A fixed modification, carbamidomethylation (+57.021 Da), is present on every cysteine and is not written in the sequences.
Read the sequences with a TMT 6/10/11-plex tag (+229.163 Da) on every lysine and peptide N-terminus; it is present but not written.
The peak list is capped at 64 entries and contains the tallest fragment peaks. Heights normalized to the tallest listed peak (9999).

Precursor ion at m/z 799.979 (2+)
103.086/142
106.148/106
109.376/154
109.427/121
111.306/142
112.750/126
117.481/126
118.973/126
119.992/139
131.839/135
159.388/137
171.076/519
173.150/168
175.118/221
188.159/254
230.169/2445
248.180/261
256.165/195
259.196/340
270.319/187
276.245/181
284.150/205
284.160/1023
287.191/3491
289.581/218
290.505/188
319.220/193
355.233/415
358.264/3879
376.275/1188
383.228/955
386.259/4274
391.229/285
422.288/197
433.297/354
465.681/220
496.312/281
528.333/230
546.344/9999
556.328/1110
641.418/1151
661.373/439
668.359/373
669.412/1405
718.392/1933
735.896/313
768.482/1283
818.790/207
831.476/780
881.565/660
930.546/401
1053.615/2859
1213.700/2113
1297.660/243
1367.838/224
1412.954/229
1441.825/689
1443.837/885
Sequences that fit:
- GVP[Oxidation]GIVIGDP[Oxidation]GK	75%
Peaks accounted for:
y3: 546.344
b2: 386.259
a2: 358.264
b1: 287.191
b9: 1053.615
intact tag: 230.169
y10: 1213.700
y5: 718.392
b5: 669.412
b6: 768.482
y1: 376.275
a5: 641.418
b4: 556.328
int P[Oxidation]GI: 284.160
int VP[Oxidation]GI: 383.228
y6: 831.476
b7: 881.565
int P[Oxidation]G: 171.076
y4: 661.373
y7: 930.546
y2: 433.297
a1: 259.196
int P[Oxidation]GIVI: 496.312
y3-H2O: 528.333

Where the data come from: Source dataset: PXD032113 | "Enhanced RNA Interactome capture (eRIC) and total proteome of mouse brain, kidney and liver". organism=Mus musculus. Ex vivo enhanced RNA interactome capture (eRIC) was used to define the RNA-bound proteomes of mouse brain, kidney and liver, comparing UV-crosslinked organ cryosections with non-crosslinked controls and with the total proteome input. The sample: strain: C57BL/6J; genotype: wild type. The proteins underwent trypsin digestion. What were the spectra measured on? Orbitrap Fusion Lumos.